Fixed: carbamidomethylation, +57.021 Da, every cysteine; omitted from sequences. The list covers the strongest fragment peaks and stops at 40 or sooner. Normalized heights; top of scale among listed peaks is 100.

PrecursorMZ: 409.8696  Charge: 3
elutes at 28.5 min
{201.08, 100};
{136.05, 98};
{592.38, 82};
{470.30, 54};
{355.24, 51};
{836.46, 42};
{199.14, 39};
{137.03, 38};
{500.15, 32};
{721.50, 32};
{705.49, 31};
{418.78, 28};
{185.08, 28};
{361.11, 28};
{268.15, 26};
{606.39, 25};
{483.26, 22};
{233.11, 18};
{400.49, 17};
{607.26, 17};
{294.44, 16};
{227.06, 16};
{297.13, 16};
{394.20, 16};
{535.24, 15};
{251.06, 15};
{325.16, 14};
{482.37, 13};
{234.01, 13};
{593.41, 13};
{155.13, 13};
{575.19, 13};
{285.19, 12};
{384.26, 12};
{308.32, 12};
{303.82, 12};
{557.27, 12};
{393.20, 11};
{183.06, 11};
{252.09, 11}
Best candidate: DLYDDK(+8)DGLR(+10) [near certain]
PTMs: a heavy SILAC label on K6 and a heavy SILAC label on R10 | Precursor mass error: -2.3 ppm | Intensity explained: 50% | Taxon: Homo sapiens | Precursor neutral mass: 1226.587 Da | Order taken from the database: G8-L9
Ions assigned:
- a2, 201.08
- Imm-Y, 136.05
- y4, 470.30
- y3, 355.24
- y7, 836.46
- y8++, 500.15
- y6, 721.50
- y7++, 418.78
- y1, 185.08
- y6++, 361.11
- y5, 606.39
- y5++, 303.82
- y9++, 557.27

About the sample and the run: The sample was obtained from Homo sapiens. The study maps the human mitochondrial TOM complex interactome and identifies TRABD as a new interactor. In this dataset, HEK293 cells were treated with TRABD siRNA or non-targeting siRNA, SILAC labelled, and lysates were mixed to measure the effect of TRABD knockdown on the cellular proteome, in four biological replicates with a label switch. Recorded for this sample: strain: HEK293 Flp-In T-REx; material: whole cell lysate; medium: SILAC DMEM high glucose with 10% dialyzed FBS; time: 72 h after siRNA transfection; silac mix: TRABD siRNA versus non-targeting siRNA. Proteins were digested with trypsin. Fragmentation: HCD; instrument: Orbitrap Ascend. Fragment m/z values are accurate only to about 0.5.